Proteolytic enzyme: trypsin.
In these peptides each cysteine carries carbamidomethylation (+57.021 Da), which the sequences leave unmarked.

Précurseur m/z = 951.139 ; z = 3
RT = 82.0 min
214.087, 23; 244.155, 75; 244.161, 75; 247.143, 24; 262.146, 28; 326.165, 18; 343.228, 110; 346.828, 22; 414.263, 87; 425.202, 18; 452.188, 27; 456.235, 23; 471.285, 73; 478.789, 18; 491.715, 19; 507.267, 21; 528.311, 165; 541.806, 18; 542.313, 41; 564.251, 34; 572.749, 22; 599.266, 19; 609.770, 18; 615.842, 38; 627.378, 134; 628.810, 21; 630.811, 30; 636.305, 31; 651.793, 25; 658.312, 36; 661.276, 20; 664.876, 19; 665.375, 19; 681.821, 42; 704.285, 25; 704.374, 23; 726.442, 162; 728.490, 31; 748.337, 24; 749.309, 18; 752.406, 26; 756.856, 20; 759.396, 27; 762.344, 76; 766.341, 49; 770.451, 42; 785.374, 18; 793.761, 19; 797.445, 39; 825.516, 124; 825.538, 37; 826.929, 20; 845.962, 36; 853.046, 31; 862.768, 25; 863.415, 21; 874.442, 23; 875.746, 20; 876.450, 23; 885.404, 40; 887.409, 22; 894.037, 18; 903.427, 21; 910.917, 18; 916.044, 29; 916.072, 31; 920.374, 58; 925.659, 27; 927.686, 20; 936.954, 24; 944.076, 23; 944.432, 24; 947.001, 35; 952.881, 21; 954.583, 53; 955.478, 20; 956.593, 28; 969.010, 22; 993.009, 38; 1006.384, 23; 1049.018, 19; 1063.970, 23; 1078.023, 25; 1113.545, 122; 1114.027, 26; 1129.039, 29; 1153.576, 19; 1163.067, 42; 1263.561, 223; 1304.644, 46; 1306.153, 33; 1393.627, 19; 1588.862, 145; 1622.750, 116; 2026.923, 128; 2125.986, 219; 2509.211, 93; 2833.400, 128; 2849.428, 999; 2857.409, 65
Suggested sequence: MRFEPSGDLETPYVFEQVVVGGAVPK
Conf.: 0.99
Chemical formula: C130H199N31O39S
Calculated monoisotopic mass: 2850.4262 Da
Explained intensity: 42%
Backbone bonds with an ion: 15 of 25
Stretches of unproven order: M1-E4, P5-S6, G7-D8, L9-T11, P12-Y13, E16-Q17, P25-K26
Ions assigned: y2+ (244.161), y3+ (343.228), y4+ (414.263), y5+ (471.285), y6+ (528.311), y7+ (627.378), y8+ (726.442), y9+ (825.516), y11++ (541.806), y13++ (664.876), y15+ (1588.862), b4+ (564.251), b6+ (748.337), b8+ (920.374), b11+ (1263.561), b13++ (762.344), b14+ (1622.750), b15++ (885.404), b17+ (2026.923), b18+ (2125.986), b23+ (2509.211), b24++ (1304.644), b8-NH3++ (452.188), b10-H2O++ (572.749), b20-H2O++ (1153.576), internal-PSGDLE (599.266), y13++ 13C (665.375)